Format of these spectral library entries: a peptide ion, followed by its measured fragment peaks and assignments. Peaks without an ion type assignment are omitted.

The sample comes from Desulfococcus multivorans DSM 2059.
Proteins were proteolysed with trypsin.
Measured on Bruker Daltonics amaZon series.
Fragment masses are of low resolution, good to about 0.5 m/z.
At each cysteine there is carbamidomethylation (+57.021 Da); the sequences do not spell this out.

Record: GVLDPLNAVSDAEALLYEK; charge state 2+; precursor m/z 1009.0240
[1742.0,12.8] b17, [1632.9,17.6] y15, [1578.9,39.1] b16, [1237.6,19.1] y11
[1152.7,11.3] b12, [1138.7,80.2] y10, [1135.5,28.3] b12-17, [1121.5,12.1] y10-17
[1081.6,18.1] b11, [1051.5,11.2] y9, [1000.0,100.0] precursor-18(2+), [966.4,22.0] b10
[936.6,15.8] y8, [879.5,38.2] b9, [874.5,46.8] y16(2+), [865.5,9.9] y7
[862.5,9.6] b9-17, [816.9,93.4] y15(2+), [780.5,27.4] b8, [763.4,16.3] b8-17
[736.4,12.5] y6, [709.3,18.6] b7, [665.5,24.6] y5, [595.4,15.2] b6
[552.3,59.1] y4, [439.2,47.8] y3
Reliability: 99%